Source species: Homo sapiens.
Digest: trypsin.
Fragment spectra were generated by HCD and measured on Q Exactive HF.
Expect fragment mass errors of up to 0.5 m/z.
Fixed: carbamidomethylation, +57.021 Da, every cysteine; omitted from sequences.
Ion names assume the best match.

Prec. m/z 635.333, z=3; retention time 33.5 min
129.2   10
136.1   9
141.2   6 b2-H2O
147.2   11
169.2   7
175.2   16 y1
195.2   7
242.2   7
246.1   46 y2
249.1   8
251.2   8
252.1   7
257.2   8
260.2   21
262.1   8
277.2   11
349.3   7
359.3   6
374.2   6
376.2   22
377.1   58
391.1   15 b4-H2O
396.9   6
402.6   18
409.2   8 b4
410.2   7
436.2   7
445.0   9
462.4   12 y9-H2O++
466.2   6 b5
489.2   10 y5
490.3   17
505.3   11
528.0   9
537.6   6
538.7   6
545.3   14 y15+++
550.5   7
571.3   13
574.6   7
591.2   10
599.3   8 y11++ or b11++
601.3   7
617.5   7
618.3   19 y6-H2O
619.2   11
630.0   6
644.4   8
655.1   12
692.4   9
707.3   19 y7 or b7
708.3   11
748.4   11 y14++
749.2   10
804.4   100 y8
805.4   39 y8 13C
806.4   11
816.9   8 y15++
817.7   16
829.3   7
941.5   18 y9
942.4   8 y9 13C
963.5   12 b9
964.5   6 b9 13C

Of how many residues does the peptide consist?
The peptide is 18 residues long.

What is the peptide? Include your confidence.
SALHGLQQQHPAFSGVAR
Certainty: 0.99

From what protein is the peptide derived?
Nucleolar protein 6 (NOL6, Q9H6R4), residues 839 to 856.